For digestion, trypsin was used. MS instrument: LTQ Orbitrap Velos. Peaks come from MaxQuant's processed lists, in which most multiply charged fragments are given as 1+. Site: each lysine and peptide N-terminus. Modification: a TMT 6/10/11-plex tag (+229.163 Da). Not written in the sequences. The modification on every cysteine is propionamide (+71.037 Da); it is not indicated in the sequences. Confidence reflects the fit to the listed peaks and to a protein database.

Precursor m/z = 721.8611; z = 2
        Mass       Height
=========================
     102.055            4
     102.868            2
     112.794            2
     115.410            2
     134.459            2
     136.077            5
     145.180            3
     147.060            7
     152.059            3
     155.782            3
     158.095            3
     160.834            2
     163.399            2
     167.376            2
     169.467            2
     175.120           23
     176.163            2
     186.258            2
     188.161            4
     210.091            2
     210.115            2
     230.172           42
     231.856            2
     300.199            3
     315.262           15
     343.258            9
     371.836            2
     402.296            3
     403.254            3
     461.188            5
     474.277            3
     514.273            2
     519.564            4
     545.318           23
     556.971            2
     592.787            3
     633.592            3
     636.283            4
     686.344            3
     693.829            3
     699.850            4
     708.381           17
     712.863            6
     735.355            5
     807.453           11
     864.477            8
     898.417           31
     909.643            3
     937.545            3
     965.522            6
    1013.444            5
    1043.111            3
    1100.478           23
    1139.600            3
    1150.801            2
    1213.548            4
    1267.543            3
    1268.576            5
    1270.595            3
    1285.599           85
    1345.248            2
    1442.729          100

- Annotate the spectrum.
  y1 (175.120), y5 (636.283), y6 (735.355), y7 (898.417), y8 (1013.444), y9 (1100.478), b1 (343.258), b3 (545.318), b4 (708.381), b5 (807.453), b6 (864.477), b7 (965.522), y1-NH3 (158.095), y3-NH3 (461.188), a1 (315.262), a2 (402.296), precursor-H2O(2+) (712.863), precursor (1442.729), Imm-E (102.055), Imm-Y (136.077), tag ion (230.172)

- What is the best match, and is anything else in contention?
  ISDYVGTCER [firm]

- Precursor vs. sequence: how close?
  The error is +0.2 ppm, given a calculated m/z of 721.8610.